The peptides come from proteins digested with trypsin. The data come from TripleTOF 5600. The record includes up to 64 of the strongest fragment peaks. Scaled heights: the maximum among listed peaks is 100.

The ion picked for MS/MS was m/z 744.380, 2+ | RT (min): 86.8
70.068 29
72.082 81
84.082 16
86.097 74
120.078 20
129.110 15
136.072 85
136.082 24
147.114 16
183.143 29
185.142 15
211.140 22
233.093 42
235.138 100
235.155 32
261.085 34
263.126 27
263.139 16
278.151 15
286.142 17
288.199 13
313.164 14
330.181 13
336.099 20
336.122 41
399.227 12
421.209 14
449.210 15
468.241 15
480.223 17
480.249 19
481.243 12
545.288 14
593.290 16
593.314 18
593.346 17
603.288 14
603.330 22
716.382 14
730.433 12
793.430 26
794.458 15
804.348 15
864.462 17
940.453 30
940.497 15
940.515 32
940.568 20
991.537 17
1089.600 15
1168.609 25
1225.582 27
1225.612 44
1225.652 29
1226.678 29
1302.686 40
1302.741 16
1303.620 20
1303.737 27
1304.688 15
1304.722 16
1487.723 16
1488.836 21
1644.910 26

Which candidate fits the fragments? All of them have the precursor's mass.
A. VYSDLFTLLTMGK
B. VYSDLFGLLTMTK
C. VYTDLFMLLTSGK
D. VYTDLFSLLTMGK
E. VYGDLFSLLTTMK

E, peptide VYGDLFSLLTTMK.

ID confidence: 0.99
Peak identities:
a2: 235.138
imm. V: 72.082
imm. L/I: 86.097
internal YGD: 336.122
y8: 940.515
y11: 1225.652
y7: 793.430
y10: 1168.609
imm. F: 120.078
y4: 480.249
internal GDL: 286.142
y5: 593.346
imm. K-NH3: 84.082
y1: 147.114
b2: 263.139
internal YGDL: 449.210
y2: 278.151